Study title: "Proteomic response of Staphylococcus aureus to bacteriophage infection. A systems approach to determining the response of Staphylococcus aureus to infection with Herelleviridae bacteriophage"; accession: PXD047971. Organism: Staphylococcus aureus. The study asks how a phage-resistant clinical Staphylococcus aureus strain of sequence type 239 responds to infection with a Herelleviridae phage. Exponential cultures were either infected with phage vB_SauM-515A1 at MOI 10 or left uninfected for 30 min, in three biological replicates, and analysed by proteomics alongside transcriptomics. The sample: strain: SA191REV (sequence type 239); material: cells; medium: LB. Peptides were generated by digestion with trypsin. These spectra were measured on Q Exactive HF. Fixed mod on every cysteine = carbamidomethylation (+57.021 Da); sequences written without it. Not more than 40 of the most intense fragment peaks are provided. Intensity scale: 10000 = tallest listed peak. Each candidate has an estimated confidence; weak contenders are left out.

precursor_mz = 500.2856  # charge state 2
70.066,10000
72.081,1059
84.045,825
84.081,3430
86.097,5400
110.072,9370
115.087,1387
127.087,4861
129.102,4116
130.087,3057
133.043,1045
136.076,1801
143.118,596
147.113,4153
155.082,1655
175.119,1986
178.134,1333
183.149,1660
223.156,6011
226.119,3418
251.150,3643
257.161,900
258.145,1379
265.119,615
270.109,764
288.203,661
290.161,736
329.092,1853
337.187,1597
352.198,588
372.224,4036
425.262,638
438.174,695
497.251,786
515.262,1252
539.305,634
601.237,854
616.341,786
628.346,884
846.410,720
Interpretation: HITYIPQK (confident, 98%)
PTMs: none | Formula: C47H74N12O12 | Calculated monoisotopic mass: 998.5549 Da | Explained intensity: 72% | Bonds covered: 5 of 7 | Cleavage: one end was not made by the enzyme
Matched peaks:
ion	m/z
imm(P)	70.066
imm(Q-NH3)	84.045
imm(K-NH3)	84.081
imm(L/I)	86.097
imm(H)	110.072
y1-H2O	129.102
y1-NH3	130.087
imm(Y)	136.076
y1	147.113
a2	223.156
internal PQ	226.119
b2	251.150
y2-H2O	257.161
y2-NH3	258.145
internal TY	265.119
b3	352.198
y3	372.224
b4-H2O	497.251
b4	515.262
b5	628.346